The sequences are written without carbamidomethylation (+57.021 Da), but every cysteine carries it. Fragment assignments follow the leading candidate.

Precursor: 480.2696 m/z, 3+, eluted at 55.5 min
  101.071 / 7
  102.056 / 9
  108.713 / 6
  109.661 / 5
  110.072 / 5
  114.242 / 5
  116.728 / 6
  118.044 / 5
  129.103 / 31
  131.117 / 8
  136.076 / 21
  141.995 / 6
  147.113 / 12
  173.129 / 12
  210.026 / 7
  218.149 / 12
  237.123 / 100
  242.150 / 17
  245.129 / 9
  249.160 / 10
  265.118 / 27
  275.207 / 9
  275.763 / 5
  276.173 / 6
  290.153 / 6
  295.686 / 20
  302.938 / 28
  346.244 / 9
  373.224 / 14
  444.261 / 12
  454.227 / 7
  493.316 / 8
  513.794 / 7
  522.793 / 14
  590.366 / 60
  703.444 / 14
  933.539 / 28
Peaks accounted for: [(147.11, "y1"), (218.15, "y2"), (346.24, "y3"), (493.32, "y4"), (590.37, "y5"), (295.69, "y5^2"), (703.44, "y6"), (933.54, "y8"), (265.12, "b2"), (129.10, "y1-H2O"), (522.79, "y9-NH3^2"), (237.12, "a2"), (242.15, "internal IQ"), (245.13, "internal PF"), (276.17, "internal FK"), (373.22, "internal PFK"), (444.26, "internal PFKA"), (101.07, "Q immonium"), (102.06, "E immonium"), (136.08, "Y immonium")]
Rank 1: TYIQTELPFKAK
How sure: confident
Modified residues: none; Monoisotopic mass: 1437.7868 Da; Precursor mass error: +0.1 ppm; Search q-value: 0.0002; Measured neutral mass: 1437.787 Da; Stretches of unproven order: T1-Y2, I3-Q4, T5-E6

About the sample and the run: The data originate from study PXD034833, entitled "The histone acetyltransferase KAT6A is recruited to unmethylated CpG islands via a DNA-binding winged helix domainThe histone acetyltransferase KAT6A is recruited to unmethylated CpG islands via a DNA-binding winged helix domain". Taxonomy: Homo sapiens. Sample details: strain: HEK293; material: cells; extract: FLAG immunoprecipitation. The peptides result from digestion with trypsin. Spectra were recorded on Q Exactive HF using HCD fragmentation.